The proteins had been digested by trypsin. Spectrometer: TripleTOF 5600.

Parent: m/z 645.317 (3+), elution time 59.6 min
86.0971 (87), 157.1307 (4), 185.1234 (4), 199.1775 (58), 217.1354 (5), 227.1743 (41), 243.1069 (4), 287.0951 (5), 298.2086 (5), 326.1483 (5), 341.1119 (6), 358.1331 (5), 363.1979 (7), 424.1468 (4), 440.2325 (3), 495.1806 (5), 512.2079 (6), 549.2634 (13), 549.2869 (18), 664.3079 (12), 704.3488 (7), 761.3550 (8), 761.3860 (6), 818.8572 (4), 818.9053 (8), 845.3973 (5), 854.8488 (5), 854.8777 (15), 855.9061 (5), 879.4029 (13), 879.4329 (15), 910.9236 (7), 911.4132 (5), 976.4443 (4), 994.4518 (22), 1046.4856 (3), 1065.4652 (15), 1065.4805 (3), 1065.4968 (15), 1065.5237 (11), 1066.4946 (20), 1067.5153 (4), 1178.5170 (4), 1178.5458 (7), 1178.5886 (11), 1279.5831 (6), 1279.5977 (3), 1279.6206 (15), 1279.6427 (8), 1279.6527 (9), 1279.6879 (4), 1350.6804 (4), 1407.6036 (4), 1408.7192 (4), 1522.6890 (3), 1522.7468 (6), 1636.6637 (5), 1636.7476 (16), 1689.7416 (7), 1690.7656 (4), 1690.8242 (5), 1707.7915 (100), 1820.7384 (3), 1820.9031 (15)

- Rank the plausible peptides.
  1. ILADNGATIADSKDWSTR: almost certain, 99%

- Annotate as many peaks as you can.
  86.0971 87 imm L/I
157.1307 4 none
185.1234 4 none
199.1775 58 a2
217.1354 5 none
227.1743 41 b2
243.1069 4 int. NGA
287.0951 5 int. DNG
298.2086 5 b3
326.1483 5 none
341.1119 6 none
358.1331 5 int. ADNG
363.1979 7 y3
424.1468 4 none
440.2325 3 y7(2+)
495.1806 5 none
512.2079 6 none
549.2634 13 none
549.2869 18 y4
664.3079 12 y5
704.3488 7 y13(2+)
761.3550 8 y14(2+)
761.3860 6 none
818.8572 4 none
818.9053 8 y15(2+)
845.3973 5 y16-H2O(2+)
854.8488 5 none
854.8777 15 none
855.9061 5 none
879.4029 13 none
879.4329 15 y7
910.9236 7 y17(2+)
911.4132 5 y17(2+) isotope
976.4443 4 y8-H2O
994.4518 22 y8
1046.4856 3 none
1065.4652 15 none
1065.4805 3 none
1065.4968 15 y9
1065.5237 11 none
1066.4946 20 none
1067.5153 4 none
1178.5170 4 none
1178.5458 7 none
1178.5886 11 y10
1279.5831 6 none
1279.5977 3 none
1279.6206 15 y11
1279.6427 8 none
1279.6527 9 none
1279.6879 4 none
1350.6804 4 y12
1407.6036 4 none
1408.7192 4 none
1522.6890 3 none
1522.7468 6 none
1636.6637 5 none
1636.7476 16 y15
1689.7416 7 y16-H2O
1690.7656 4 y16-NH3
1690.8242 5 none
1707.7915 100 y16
1820.7384 3 none
1820.9031 15 y17

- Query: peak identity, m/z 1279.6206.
  m/z 1279.6206 is labelled y11, which refers to the last 11 residues (TIADSKDWSTR), charge 1+.

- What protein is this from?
  Small ribosomal subunit protein bS6 (rpsF, A5VHF9, Limosilactobacillus reuteri), residues 31 to 48.